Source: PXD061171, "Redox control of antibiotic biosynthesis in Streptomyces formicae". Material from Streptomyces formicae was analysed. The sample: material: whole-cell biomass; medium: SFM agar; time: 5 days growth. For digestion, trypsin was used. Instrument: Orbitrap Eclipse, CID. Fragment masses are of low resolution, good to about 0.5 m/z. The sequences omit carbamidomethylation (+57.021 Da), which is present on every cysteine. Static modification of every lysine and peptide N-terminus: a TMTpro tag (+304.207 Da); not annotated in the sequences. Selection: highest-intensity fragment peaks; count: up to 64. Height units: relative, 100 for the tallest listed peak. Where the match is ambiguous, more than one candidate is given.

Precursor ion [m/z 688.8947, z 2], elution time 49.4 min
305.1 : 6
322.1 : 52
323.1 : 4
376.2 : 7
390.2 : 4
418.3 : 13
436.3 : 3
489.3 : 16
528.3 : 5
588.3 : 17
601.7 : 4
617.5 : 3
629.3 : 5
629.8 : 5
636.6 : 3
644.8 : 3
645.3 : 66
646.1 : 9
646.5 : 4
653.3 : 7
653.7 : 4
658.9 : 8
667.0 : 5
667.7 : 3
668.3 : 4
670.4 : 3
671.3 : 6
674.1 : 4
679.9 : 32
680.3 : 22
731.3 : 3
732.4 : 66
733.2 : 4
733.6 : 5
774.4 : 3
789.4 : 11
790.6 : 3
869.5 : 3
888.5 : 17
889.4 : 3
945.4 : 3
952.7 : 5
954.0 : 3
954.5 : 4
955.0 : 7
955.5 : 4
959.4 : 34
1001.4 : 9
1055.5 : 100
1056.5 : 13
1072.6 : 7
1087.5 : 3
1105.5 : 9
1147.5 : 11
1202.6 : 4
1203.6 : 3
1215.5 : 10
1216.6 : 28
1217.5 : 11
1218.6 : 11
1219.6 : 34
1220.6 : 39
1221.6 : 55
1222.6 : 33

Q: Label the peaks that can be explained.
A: {"y7": 789.4, "y8 +V": 888.5, "y9 +A": 959.4, "b1 +L": 418.3, "b2 +A": 489.3, "b3 +V": 588.3, "b8": 1105.5, "b9 +P": 1202.6, "b8-H2O": 1087.5, "a1": 390.2, "prec-H2O^2": 679.9, "y8 13C": 889.4, "b9 13C": 1203.6}

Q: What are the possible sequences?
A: LAVTTNNSPR (99%)

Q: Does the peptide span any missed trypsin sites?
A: No, none.

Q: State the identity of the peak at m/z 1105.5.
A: The peak at m/z 1105.5 comes from b8, that is, the first 8 residues (LAVTTNNS), charge 1+.

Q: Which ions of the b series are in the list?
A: b1, b2, b3, b8 and b9.